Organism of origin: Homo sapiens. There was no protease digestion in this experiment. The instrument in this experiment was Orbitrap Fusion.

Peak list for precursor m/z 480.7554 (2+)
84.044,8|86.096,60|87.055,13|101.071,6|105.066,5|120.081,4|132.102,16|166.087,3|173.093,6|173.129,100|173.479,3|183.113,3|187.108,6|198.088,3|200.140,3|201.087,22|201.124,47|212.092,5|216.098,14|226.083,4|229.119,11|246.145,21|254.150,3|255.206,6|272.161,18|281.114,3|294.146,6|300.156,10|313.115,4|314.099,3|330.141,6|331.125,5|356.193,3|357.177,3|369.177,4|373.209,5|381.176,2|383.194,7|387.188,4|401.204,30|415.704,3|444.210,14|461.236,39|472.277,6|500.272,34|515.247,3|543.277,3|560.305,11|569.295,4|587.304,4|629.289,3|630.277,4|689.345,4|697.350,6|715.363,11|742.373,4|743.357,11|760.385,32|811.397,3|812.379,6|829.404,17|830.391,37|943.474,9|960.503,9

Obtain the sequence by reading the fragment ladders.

Precursor record: m/z 480.7554 | charge 2+ | neutral mass 959.496 Da.

y ions, from the C-terminus, starting at water plus a proton (19.018):
y1 132.102: +113.084 = L/I
y2 246.145: +114.043 = N
y4 461.236: +215.091 = a gap that fits N + T, or Q + S (order open)
y5 560.305: +99.069 = V
y6 689.345: +129.040 = E
y7 760.385: +71.040 = A
Delta mass, final y ion to intact peptide (MH+): 200.12 = a gap that fits L/I + S, or T + V (order open)

b series, N-terminal residue first, counted from a proton (1.007):
b2 201.124: +200.117 = a gap that fits L/I + S, or T + V (order open)
b3 272.161: +71.037 = A
b4 401.204: +129.043 = E
b5 500.272: +99.068 = V
b6 587.304: +87.032 = S
b7 715.363: +128.059 = Q
b8 829.404: +114.041 = N
From the last b ion to the whole peptide (MH+ - H2O): 113.09 = L/I

Together the steps give [200.117]AEVSQNL, with each open stretch written as its mass. L is written for L/I.

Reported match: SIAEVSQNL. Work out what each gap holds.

Gap 200.117 -> SI (200.116)
Its calculated mass is 959.492 Da, and the precursor gives 959.496.

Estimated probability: 99%
Fragment assignments:
| m/z | ion |
|---|---|
| 84.044 | imm E-18 |
| 86.096 | imm L/I |
| 87.055 | imm N |
| 101.071 | imm Q |
| 132.102 | y1 |
| 173.093 | int(AE-28) |
| 173.129 | a2 |
| 183.113 | b2-18 |
| 187.108 | int(VS) |
| 198.088 | int(SQ-18) |
| 201.087 | int(AE) |
| 201.124 | b2 |
| 216.098 | int(SQ) |
| 229.119 | y2-17 |
| 246.145 | y2 |
| 254.150 | b3-18 |
| 272.161 | b3 |
| 300.156 | int(AEV) |
| 330.141 | int(SQN) |
| 356.193 | y3-18 |
| 357.177 | y3-17 |
| 373.209 | a4 |
| 383.194 | b4-18 |
| 387.188 | int(AEVS) |
| 401.204 | b4 |
| 444.210 | y4-17 |
| 461.236 | y4 |
| 472.277 | a5 |
| 500.272 | b5 |
| 543.277 | y5-17 |
| 560.305 | y5 |
| 569.295 | b6-18 |
| 587.304 | b6 |
| 689.345 | y6 |
| 697.350 | b7-18 |
| 715.363 | b7 |
| 742.373 | y7-18 |
| 743.357 | y7-17 |
| 760.385 | y7 |
| 811.397 | b8-18 |
| 812.379 | b8-17 |
| 829.404 | b8 |
| 960.503 | precursor |